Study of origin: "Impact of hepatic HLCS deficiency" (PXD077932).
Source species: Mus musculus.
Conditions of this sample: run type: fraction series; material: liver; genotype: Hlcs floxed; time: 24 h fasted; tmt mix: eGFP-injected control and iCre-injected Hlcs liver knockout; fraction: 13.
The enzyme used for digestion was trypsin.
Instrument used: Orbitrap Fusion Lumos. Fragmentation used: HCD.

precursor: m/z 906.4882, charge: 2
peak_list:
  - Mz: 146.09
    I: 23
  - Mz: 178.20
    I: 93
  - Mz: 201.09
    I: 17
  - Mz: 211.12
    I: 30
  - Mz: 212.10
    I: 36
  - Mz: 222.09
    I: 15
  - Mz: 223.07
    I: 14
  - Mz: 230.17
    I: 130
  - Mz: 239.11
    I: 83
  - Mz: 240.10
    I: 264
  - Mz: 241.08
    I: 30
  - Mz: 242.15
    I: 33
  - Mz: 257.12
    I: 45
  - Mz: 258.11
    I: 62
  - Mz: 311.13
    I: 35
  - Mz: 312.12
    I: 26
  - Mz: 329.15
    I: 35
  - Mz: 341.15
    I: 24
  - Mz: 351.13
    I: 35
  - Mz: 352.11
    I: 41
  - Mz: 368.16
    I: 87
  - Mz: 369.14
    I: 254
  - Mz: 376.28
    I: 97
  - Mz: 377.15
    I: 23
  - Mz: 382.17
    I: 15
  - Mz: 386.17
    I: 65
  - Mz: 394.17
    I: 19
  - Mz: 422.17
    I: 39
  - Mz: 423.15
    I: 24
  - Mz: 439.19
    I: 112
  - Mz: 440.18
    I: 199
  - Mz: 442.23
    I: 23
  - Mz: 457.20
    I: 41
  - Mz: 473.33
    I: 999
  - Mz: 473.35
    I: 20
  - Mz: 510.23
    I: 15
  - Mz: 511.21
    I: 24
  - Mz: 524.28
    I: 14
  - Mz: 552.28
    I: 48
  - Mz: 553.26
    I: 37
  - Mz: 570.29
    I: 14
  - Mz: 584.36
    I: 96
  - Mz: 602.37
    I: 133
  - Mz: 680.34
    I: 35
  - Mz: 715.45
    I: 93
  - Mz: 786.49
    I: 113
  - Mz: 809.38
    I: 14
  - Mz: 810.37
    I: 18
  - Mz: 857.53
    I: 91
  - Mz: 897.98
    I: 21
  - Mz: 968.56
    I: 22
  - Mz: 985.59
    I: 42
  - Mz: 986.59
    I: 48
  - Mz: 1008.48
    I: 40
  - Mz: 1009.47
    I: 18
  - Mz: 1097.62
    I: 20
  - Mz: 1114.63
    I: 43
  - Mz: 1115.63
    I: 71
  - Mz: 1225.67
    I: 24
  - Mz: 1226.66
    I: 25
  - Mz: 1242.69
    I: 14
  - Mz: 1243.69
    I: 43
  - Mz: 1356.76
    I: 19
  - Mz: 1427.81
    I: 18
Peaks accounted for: 473.33 y2; 240.10 b2-NH3; 369.14 b3-NH3; 440.18 b4-NH3; 602.37 y3; 230.17 whole tag; 786.49 y5; 439.19 b4-H2O; 376.28 y1; 584.36 y3-H2O; 715.45 y4; 857.53 y6; 368.16 b3-H2O; 239.11 b2-H2O; 386.17 b3; 258.11 internal QE; 552.28 b5-H2O; 986.59 y7 iso1; 257.12 b2; 1114.63 y8; 985.59 y7; 457.20 b4; 553.26 b5-NH3; 311.13 internal QEA-H2O; 680.34 b6-H2O; 329.15 internal QEA; 242.15 internal LQ; 1226.66 y9-NH3 iso1; 1225.67 y9-NH3; 442.23 internal QEAL; 968.56 y7-NH3; 897.98 parent-NH3^2; 810.37 b7-NH3; 201.09 internal EA; 1242.69 y9; 809.38 b7-H2O; 570.29 b5
Proposed peptide: QQEALQEQAALEPK[TMT6plex] (confidence 0.99)
Calculated monoisotopic mass: 1810.9628 Da | Error: -0.5 ppm | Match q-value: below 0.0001 | Organism: Mus musculus | Neutral mass: 1810.962 Da | Order not shown by the fragments: none